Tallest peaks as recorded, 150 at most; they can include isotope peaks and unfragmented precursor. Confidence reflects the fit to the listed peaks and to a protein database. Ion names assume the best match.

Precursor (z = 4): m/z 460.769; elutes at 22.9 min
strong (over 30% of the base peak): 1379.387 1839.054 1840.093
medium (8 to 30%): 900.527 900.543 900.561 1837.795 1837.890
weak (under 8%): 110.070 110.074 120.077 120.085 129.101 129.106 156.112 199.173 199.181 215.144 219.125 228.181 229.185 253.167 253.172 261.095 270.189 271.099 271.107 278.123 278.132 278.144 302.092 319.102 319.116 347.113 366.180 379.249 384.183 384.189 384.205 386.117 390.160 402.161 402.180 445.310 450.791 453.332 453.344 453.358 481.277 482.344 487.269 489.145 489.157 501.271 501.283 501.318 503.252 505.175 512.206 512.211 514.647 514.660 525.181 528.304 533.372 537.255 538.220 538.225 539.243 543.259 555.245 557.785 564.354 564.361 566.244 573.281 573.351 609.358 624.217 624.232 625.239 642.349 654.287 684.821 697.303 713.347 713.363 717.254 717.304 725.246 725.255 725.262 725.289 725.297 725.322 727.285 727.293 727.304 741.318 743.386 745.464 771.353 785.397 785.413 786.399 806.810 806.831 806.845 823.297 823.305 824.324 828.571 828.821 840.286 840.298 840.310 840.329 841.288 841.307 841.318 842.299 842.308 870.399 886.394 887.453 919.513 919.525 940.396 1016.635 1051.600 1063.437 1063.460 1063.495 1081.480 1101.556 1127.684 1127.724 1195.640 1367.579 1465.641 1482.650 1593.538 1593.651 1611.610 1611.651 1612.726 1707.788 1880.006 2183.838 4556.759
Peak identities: 271.107 (y2+ +HD), 384.189 (y3+ +L), 713.347 (y6+ +DTI), 270.189 (b2+ +IR), 482.344 (b4+ +LV), 900.543 (b7+ +FRD), 450.791 (b7++), 1127.724 (b9+ +VK), 564.354 (b9++), 366.180 (y3-H2O+), 253.167 (b2-NH3+), 110.070 (H immonium)
Hits:
1) IRLVFRDVKDTILHD, 90%
Molecular formula: C83H138N24O23 | Theoretical neutral mass: 1839.0367 Da | Explained intensity: 9% | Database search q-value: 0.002 | Protein: Guanine nucleotide-binding protein subunit alpha-13 (GNA13, Q14344) | Position in protein: 355-369 | Observed mass: 1839.047 Da

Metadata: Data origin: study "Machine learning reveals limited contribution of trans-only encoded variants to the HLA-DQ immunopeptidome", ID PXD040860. Organism of origin: Homo sapiens. The sample: run type: fraction series; strain: IHW09063; material: HLA-homozygous B lymphoblastoid cells; medium: RPMI with 15% fetal bovine serum and sodium pyruvate; extract: HLA-DQ-bound peptides (SPVL3 antibody affinity eluate); fraction: RP-HPLC fraction 22. A protease was not used on the sample before the peptides were measured. These spectra were measured on TripleTOF 5600.